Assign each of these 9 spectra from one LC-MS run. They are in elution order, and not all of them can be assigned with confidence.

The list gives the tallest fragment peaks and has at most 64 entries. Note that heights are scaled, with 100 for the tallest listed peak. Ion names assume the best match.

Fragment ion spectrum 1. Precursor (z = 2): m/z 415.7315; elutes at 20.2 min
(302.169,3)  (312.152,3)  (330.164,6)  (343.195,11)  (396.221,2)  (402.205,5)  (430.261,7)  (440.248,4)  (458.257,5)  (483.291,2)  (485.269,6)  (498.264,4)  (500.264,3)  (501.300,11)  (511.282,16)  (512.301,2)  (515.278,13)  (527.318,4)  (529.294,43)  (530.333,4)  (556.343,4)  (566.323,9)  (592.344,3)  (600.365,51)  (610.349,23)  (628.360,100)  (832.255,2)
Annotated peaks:
mz,ion
302.169,y3 +VPS
458.257,b4
529.294,b5 +A
628.360,b6 +V
440.248,b4-H2O
511.282,b5-H2O
610.349,b6-H2O
501.300,a5
330.164,DTI internal
Hits:
- KDTIAVPS - 35%
Observed mass: 829.448 Da

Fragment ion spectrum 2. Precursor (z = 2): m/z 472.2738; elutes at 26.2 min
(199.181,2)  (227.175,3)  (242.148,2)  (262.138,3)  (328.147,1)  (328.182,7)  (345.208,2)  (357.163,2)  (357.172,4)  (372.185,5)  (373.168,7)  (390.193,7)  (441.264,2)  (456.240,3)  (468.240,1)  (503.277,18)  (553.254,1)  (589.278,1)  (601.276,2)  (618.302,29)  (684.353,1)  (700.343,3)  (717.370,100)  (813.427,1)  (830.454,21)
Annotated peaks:
mz,ion
262.138,y2 +N[Deamidated]K
390.193,y3 +Q
503.277,y4 +L
618.302,y5 +D
717.370,y6 +V
830.454,y7 +I
227.175,b2 +II
441.264,b4 +VD
372.185,y3-H2O
373.168,y3-NH3
601.276,y5-NH3
700.343,y6-NH3
813.427,y7-NH3
199.181,a2
242.148,LQ internal
328.182,IVD internal
357.172,DLQ internal
456.240,VDLQ internal
Hits:
- IIVDLQN[Deamidated]K - 95%
Modifications: deamidation on N7
Elemental formula: C42H74N10O14
Observed mass: 942.533 Da

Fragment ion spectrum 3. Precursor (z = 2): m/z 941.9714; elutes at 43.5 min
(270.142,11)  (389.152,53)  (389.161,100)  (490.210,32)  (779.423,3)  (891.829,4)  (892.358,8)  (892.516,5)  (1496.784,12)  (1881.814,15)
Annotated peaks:
mz,ion
389.161,y4
490.210,y5 +T
892.358,y9
892.516,b9
Hits:
- VPLGANVQIVMGDVTPASD - 60%
Observed mass: 1881.928 Da

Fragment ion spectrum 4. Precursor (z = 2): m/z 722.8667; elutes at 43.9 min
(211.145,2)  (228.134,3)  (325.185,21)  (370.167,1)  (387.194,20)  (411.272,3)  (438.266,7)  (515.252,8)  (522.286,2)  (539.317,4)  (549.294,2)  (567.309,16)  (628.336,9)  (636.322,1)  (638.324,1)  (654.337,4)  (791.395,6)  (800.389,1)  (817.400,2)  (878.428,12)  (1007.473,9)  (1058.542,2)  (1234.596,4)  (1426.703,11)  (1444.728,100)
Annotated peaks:
mz,ion
387.194,y3 +PDR
515.252,y4 +Q
628.336,y5 +L
791.395,y6 +Y
878.428,y7 +S
1007.473,y8 +E
1234.596,y10 +NL
211.145,b2 +PL
325.185,b3 +N
438.266,b4 +L
567.309,b5 +E
654.337,b6 +S
817.400,b7 +Y
1058.542,b9 +LQ
370.167,y3-NH3
549.294,b5-H2O
636.322,b6-H2O
539.317,a5
1444.728,prec
228.134,LN internal
Hits:
- PLNLESYLQPDR - 99%
Modifications: none
Elemental formula: C64H101N17O21
Observed mass: 1443.719 Da
Specificity: one end was not made by the enzyme

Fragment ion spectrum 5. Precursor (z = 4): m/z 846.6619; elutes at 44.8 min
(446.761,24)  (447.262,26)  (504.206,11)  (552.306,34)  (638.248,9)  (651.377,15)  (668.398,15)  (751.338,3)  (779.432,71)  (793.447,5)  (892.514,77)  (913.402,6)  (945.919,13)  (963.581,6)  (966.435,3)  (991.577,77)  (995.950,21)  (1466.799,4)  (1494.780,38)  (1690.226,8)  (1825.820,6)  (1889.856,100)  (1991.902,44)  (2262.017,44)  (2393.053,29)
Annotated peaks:
mz,ion
638.248,y5
751.338,y6 +L
1889.856,y16
995.950,y17^2 +T
2262.017,y20 +GDV
2393.053,y21 +M
552.306,b6
651.377,b7 +V
779.432,b8 +Q
892.514,b9 +I
991.577,b10 +V
1494.780,b15
963.581,a10
Hits:
- VPLGANVQIVMGDVTPASDLHHPFHLHGYDF - 90%
Modifications: none
Elemental formula: C155H227N41O43S
Observed mass: 3382.618 Da
Specificity: one end was not made by the enzyme

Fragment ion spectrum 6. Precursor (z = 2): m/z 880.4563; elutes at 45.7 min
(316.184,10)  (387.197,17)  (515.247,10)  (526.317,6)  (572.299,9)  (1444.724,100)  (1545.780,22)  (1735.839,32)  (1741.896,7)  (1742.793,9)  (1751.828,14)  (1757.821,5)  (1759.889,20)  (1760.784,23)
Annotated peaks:
mz,ion
387.197,y3 +PDR
515.247,y4 +Q
1444.724,y12
1545.780,y13 +T
316.184,b3 +TLT
526.317,b5 +PL
Hits:
- TLTPLNLESYLQPDR - 90%
Modifications: none
Elemental formula: C78H126N20O26
Observed mass: 1758.898 Da
Specificity: one end was not made by the enzyme

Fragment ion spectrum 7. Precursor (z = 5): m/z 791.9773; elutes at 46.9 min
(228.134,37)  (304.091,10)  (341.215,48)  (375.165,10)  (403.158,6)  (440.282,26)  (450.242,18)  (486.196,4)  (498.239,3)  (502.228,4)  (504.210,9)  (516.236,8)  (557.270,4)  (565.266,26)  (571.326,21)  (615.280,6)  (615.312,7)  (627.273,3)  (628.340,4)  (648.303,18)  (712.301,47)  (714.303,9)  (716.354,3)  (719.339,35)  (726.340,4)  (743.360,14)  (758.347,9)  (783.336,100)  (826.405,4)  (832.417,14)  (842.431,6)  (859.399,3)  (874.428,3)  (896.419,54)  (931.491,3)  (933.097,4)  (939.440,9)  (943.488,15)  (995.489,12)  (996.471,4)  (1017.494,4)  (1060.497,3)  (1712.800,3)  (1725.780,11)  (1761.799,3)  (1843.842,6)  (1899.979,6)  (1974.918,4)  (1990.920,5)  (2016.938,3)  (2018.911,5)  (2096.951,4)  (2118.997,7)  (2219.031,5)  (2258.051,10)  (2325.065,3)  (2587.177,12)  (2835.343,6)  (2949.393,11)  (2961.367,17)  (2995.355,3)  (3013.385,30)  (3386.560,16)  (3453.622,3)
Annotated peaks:
mz,ion
450.242,y3 +QFR
565.266,y4 +D
712.301,y5 +M[Oxidation]
783.336,y6 +A
896.419,y7 +I
995.489,y8 +V
1761.799,y14
3013.385,y25
228.134,b2 +VQ
341.215,b3 +I
440.282,b4 +V
571.326,b5 +M
628.340,b6 +G
743.360,b7 +D
842.431,b8 +V
943.488,b9 +T
2961.367,b26
648.303,y5-CH4SO
719.339,y6-CH4SO
832.417,y7-CH4SO
931.491,y8-CH4SO
2949.393,y25-CH4SO
2995.355,y25-H2O
726.340,b7-NH3
304.091,MGD internal
403.158,VMGD internal
Hits:
- VQIVMGDVTPASDLHHPFHLHGYDFFVIAM[Oxidation]DQFR - 90%
Modifications: oxidation on M30
Elemental formula: C182H263N47O49S2
Observed mass: 3954.850 Da
Specificity: one end was not made by the enzyme

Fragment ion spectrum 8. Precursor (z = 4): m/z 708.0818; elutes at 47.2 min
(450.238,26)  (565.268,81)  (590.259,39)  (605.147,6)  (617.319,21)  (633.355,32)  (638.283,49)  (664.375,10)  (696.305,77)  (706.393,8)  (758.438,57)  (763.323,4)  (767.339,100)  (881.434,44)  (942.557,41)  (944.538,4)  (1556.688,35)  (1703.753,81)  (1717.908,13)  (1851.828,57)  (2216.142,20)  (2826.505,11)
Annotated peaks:
mz,ion
450.238,y3 +QFR
565.268,y4 +D
696.305,y5 +M
767.339,y6 +A
590.259,b5
1556.688,b13
1703.753,b14 +F
Hits:
- SDLHHPFHLHGYDFFVIAMDQFR - 90%
Modifications: none
Elemental formula: C133H181N35O33S
Observed mass: 2828.298 Da
Specificity: one end was not made by the enzyme

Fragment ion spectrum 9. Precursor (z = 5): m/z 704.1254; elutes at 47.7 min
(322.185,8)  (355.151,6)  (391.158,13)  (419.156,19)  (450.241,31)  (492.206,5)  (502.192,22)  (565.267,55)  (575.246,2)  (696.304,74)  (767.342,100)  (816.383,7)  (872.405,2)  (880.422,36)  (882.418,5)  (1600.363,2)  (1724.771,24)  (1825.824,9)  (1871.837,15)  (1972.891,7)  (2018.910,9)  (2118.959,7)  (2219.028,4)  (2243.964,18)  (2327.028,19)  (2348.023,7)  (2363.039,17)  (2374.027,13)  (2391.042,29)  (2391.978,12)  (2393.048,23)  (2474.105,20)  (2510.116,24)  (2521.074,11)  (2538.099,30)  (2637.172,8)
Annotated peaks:
mz,ion
322.185,y2 +FR
450.241,y3 +Q
565.267,y4 +D
696.304,y5 +M
767.342,y6 +A
880.422,y7 +I
419.156,b4
2243.964,b20
2391.042,b21 +F
2538.099,b22 +F
2637.172,b23 +V
502.192,b5-H2O
2327.028,b21-CH4SO
2474.105,b22-CH4SO
391.158,a4
2363.039,a21
2510.116,a22
Hits:
- M[Oxidation]GDVTPASDLHHPFHLHGYDFFVIAMDQFR - 90%
Modifications: oxidation on M1
Elemental formula: C161H226N42O44S2
Observed mass: 3515.591 Da
Specificity: one end was not made by the enzyme

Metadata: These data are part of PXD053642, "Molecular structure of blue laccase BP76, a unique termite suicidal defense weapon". The sample was sourced from Neocapritermes taracua. The study determines the structure of the native blue laccase BP76 that termite workers store externally for suicidal colony defence. A single LC-MS/MS run of digested purified protein was used to characterise the modification product of a K189–C292 crosslink and to confirm suspected sequence mutations. Purified BP76 reduced with TCEP, alkylated with chloroacetamide, digested with LysC then trypsin; nanoLC on C18 (5–35% ACN, 35 min) coupled to timsTOF SCP, positive-mode DDA PASEF. The protein sample was treated with trypsin for digestion. Measurements were performed with timsTOF SCP as the instrument.